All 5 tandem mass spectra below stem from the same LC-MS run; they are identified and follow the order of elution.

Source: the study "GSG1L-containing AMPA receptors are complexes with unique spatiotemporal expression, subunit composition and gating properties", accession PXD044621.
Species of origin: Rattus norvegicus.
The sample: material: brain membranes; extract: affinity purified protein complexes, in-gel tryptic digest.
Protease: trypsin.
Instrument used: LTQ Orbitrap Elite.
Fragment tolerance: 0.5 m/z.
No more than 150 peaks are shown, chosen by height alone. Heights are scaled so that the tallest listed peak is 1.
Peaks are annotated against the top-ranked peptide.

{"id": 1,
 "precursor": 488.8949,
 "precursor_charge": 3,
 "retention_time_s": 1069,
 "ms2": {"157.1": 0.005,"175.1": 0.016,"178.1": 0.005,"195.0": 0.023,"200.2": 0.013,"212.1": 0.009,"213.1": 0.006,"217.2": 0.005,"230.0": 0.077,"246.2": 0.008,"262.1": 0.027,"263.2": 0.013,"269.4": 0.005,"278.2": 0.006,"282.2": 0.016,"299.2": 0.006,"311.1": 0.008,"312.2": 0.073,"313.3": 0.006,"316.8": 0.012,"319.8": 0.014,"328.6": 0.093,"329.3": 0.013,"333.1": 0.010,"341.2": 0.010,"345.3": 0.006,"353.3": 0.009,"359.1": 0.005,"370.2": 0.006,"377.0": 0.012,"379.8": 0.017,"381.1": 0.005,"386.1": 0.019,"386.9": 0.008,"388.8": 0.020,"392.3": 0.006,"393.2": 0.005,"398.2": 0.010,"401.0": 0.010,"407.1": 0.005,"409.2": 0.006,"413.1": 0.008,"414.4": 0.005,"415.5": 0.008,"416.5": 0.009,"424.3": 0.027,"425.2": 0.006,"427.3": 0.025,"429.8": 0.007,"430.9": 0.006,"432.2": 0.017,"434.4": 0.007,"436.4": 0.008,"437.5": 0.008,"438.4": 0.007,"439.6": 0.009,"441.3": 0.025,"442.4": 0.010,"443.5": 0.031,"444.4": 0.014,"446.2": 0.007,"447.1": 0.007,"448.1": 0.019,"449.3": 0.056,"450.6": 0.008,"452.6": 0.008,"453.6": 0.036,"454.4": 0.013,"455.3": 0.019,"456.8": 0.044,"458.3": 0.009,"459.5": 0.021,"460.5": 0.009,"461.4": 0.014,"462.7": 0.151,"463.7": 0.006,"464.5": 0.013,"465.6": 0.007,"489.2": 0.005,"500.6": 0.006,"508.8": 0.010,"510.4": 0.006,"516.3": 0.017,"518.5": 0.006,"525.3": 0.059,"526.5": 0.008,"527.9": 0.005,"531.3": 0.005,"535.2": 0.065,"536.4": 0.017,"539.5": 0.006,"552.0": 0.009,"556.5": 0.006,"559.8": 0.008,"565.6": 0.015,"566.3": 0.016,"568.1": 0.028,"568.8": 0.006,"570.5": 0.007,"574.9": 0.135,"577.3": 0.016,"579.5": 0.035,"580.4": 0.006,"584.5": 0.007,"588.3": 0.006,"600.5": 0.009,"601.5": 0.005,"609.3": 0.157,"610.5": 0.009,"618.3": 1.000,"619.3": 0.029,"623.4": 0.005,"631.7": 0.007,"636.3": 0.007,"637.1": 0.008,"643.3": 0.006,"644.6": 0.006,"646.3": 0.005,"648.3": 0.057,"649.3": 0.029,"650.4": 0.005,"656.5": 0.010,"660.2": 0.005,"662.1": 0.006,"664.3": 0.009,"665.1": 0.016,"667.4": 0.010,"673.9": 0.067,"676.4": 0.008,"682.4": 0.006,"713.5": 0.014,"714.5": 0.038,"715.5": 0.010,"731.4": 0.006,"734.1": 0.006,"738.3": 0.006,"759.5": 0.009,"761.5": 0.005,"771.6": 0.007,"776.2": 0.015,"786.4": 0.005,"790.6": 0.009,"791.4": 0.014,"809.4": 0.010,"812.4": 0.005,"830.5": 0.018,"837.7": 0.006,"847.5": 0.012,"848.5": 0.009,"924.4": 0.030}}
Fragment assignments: y2 312.2, y3 427.3, y5^2 328.6, y8^2 525.3, y9^2 574.9, y10^2 618.3, b2 230.0, b5 579.5, y10-18^2 609.3, b5+i 580.4
Ranked matches:
1. TQSVYDDTKN[Deamidated]HR [99%]
PTMs: deamidation on N10
Matched intensity: 47%
Bonds covered: 7 of 11
Precursor neutral mass: 1463.663 Da

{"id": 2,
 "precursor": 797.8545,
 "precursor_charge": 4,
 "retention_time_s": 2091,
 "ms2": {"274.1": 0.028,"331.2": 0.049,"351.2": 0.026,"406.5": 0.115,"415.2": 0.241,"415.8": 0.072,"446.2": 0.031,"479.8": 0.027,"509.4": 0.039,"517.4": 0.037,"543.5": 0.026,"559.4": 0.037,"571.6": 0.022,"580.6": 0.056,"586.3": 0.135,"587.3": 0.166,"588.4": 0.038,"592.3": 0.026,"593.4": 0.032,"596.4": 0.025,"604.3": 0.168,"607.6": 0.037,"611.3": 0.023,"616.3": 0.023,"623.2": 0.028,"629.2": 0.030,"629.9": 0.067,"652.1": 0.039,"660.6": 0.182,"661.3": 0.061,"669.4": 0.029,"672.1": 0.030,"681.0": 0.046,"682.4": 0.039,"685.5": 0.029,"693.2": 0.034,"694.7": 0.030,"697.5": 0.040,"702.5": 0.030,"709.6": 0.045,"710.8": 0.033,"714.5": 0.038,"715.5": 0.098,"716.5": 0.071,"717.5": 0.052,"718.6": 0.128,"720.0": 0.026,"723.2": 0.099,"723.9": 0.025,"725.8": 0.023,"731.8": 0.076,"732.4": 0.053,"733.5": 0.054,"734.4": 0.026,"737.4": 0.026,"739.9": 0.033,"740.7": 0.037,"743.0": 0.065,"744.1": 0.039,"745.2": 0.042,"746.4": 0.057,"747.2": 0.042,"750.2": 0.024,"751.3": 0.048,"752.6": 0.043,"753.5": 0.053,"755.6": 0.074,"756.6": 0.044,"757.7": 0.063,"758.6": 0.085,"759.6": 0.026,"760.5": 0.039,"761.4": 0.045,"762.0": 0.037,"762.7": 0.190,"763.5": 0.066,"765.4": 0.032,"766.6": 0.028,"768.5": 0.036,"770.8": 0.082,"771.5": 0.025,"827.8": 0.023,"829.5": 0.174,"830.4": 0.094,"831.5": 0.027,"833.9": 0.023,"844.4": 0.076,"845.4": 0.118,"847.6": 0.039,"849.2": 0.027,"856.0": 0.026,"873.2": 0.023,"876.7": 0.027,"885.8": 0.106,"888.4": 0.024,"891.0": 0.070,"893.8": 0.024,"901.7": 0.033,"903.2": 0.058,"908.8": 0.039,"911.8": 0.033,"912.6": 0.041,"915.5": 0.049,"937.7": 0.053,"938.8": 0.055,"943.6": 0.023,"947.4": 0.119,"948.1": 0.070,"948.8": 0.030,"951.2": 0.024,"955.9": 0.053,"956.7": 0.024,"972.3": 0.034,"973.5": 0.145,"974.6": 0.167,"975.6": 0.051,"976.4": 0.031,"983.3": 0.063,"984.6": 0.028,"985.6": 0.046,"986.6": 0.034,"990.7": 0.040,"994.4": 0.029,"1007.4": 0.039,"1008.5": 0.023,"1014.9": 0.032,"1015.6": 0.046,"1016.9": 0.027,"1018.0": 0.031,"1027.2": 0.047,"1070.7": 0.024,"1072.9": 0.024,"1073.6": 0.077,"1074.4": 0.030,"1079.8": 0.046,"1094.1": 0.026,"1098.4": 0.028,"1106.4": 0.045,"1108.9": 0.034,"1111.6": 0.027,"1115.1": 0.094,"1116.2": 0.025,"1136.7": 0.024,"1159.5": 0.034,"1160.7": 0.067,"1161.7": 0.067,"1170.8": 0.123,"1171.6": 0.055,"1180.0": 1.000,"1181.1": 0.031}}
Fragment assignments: y4 446.2, y6 604.3, y7 732.4, y8 829.5, y8^2 415.2, y18^2 947.4, y21^3 718.6, b21^2 1115.1, b22^2 1180.0, y6-18 586.3, y6-17 587.3, y7-17 715.5, y6-17+i 588.4, y8+i 830.4
Ranked matches:
1. ENDGKPDYDTSAAETAHPEEAEPQSADVGR at M+2 [90%]
PTMs: none
Matched intensity: 29%
Bonds covered: 7 of 29
Precursor neutral mass: 3187.389 Da (M+2 peak)

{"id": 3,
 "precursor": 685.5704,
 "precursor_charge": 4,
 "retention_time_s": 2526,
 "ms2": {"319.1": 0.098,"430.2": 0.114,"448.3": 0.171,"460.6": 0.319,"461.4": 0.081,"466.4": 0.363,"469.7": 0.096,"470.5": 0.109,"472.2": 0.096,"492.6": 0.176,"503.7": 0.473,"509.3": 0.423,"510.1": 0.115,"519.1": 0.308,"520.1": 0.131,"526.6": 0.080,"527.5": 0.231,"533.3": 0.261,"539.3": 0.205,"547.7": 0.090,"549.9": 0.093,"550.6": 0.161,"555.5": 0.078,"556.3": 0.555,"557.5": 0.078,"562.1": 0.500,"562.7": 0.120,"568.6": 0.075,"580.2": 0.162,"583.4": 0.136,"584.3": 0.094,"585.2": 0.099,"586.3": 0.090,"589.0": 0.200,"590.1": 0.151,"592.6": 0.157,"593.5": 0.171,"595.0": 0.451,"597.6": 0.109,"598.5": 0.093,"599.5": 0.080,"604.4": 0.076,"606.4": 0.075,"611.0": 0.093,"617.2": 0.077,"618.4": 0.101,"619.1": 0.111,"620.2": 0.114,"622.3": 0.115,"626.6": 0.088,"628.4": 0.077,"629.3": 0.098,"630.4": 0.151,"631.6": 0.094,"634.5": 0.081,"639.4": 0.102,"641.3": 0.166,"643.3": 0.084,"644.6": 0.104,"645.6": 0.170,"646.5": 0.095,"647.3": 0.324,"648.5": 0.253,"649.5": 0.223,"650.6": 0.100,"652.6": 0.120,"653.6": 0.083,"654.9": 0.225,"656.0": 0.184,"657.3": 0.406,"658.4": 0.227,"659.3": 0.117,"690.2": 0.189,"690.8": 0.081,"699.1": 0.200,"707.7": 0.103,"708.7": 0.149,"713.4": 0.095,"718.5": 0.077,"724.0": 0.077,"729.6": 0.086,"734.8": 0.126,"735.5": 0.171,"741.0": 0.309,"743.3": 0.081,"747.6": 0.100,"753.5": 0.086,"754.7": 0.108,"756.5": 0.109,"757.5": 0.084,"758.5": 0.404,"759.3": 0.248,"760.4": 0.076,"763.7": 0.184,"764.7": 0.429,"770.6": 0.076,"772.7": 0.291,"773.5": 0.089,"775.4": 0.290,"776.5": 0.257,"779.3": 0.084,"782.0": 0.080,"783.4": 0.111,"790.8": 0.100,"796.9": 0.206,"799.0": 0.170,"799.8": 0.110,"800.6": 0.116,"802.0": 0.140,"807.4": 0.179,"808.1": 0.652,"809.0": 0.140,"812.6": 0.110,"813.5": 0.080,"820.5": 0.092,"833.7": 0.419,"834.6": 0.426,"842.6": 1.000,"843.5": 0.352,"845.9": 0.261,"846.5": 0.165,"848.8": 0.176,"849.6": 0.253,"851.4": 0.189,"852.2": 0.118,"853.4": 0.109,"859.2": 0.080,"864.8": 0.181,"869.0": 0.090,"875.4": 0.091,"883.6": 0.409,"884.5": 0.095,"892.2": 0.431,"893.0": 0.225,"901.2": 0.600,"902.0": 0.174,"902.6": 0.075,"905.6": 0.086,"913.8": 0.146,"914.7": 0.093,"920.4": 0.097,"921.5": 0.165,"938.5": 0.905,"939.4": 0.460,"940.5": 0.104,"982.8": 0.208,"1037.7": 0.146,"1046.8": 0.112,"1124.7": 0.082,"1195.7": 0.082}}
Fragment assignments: y3 319.1, y4 448.3, y6 647.3, y7 775.4, y8 938.5, y11 1195.7, y13^2 713.4, y16^2 834.6, b12^2 657.3, b15^2 808.1, b16^2 851.4, b17^2 901.2, b20^3 741.0, b21^3 764.7, y4-18 430.2, y6-18 629.3, y8-18 920.4, y8-17 921.5, b5-18 or b15^3 539.3, y8+i 939.4
Ranked matches:
1. QHGHPQWLSGGQTEASVYQQAEDGK at M+1 [99%]
PTMs: none
Matched intensity: 22%
Bonds covered: 11 of 24
Precursor neutral mass: 2738.252 Da (M+1 peak)

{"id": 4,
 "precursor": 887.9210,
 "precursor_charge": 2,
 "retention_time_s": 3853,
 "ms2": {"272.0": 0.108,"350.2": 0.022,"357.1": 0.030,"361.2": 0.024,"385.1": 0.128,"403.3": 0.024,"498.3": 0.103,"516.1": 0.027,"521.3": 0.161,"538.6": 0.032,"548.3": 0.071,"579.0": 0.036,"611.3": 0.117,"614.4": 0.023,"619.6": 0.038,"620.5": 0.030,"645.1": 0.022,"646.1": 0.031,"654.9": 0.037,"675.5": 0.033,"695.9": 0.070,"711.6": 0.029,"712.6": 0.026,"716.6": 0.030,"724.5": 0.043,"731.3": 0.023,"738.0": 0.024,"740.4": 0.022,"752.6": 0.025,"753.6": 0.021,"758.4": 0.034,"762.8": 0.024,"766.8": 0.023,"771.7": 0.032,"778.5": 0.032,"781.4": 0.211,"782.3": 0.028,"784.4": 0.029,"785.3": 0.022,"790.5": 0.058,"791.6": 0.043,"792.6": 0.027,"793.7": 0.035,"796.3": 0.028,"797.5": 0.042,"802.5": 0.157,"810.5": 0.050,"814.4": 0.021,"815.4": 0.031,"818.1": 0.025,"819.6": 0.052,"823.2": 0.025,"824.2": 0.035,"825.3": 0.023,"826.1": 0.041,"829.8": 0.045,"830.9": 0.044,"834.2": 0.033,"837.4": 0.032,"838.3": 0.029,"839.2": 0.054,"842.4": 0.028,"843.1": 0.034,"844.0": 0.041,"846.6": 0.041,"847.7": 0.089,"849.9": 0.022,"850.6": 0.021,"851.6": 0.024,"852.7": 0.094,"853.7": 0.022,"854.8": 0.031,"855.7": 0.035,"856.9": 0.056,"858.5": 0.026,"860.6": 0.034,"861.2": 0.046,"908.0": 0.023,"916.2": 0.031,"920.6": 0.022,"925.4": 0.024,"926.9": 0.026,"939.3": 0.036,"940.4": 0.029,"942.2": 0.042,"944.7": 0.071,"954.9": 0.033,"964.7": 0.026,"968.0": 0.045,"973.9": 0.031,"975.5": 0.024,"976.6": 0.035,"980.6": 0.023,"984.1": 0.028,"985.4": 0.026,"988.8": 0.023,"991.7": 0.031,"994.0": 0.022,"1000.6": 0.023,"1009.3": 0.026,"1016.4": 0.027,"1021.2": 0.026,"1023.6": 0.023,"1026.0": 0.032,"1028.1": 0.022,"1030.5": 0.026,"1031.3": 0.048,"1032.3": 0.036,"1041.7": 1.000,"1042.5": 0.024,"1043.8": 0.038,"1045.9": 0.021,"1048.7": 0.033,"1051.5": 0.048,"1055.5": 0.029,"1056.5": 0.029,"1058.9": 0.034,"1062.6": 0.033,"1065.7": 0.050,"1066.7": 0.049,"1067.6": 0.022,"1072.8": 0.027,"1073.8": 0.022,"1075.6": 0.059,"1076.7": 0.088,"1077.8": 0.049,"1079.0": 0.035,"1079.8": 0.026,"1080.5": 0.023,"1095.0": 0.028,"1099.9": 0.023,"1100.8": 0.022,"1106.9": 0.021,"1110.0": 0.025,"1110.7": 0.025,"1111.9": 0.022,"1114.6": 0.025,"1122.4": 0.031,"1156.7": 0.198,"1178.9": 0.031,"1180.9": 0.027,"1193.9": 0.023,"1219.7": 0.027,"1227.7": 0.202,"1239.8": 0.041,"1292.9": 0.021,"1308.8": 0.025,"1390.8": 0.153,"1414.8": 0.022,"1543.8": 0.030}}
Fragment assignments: y3 361.2, y4 498.3, y5 611.3, y6 724.5, y7 781.4, y9 1041.7, y9^2 521.3, y10 1156.7, y11 1227.7, y12 1390.8, b3 272.0, b4 385.1, b5 548.3, b10 1051.5, b13 1414.8, y7+i 782.3, y9+i 1042.5
Ranked matches:
1. [Formyl]-GEGLYADPYGLLHEGR [90%]
PTMs: formylation on the N-terminus
Matched intensity: 37%
Bonds covered: 10 of 15
Precursor neutral mass: 1773.827 Da

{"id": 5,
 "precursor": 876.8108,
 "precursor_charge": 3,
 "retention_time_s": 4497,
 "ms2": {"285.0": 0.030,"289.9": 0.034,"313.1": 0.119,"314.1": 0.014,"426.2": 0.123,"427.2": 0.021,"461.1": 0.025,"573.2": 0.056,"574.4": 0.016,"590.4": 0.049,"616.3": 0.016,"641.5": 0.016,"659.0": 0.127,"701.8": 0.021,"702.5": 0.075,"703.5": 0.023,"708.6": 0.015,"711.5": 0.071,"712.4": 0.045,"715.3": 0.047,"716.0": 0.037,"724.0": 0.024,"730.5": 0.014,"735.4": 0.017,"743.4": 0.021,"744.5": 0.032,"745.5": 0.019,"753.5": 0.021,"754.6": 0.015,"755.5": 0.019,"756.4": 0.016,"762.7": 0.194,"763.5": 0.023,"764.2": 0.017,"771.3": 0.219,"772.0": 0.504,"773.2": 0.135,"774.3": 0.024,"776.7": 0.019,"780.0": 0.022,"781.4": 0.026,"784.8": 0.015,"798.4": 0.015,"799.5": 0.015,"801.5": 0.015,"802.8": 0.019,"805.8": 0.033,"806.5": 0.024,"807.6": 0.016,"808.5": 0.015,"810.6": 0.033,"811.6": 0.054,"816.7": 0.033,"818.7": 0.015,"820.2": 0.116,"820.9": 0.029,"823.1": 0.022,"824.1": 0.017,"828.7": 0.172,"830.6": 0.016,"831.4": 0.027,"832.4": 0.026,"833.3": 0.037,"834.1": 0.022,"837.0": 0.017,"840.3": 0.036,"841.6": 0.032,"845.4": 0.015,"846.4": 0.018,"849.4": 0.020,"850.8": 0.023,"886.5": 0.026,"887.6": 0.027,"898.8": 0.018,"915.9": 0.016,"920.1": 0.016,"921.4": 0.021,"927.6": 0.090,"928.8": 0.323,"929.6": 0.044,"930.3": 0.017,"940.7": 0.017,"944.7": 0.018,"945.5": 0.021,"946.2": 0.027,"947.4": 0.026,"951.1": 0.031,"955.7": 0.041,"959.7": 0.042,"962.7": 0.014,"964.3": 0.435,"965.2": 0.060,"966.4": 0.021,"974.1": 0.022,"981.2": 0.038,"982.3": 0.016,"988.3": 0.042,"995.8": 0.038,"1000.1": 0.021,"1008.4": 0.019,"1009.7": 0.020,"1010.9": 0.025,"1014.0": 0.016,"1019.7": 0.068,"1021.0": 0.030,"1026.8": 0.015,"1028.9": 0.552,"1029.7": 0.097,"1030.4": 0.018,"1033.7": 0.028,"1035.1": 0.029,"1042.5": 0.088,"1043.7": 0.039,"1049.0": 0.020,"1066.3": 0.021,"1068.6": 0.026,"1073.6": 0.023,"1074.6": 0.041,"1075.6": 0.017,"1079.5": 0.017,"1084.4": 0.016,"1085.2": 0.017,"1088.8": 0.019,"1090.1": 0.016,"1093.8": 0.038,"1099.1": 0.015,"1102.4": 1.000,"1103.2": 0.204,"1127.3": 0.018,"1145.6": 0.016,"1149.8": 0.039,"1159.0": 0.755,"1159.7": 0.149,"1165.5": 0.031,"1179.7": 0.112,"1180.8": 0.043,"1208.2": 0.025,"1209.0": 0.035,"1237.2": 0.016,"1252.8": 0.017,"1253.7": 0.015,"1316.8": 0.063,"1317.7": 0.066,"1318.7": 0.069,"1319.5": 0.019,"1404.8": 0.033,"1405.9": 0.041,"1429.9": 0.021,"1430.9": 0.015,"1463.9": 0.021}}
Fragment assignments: y6 711.5, y8 927.6, y9 1042.5, y10 1179.7, y11 1316.8, y11^2 659.0, y12 1429.9, y13^2 772.0, y14^2 828.7, y16^2 928.8, y17^2 964.3, y18^2 1028.9, y19^2 1102.4, y20^2 1159.0, y21^2 1208.2, b3 313.1, b4 426.2, b5 573.2, b6 702.5, b8 886.5, y14-17^2 820.2, b10-18 1068.6, b4+i 427.2, b5+i 574.4, b6+i 703.5, y9+i 1043.7, y10+i 1180.8, y12+i 1430.9
Ranked matches:
1. [Formyl]-NAVLFEAISLIIHHDSEPNLLVR [90%]
PTMs: formylation on the N-terminus
Matched intensity: 56%
Bonds covered: 15 of 22
Precursor neutral mass: 2627.411 Da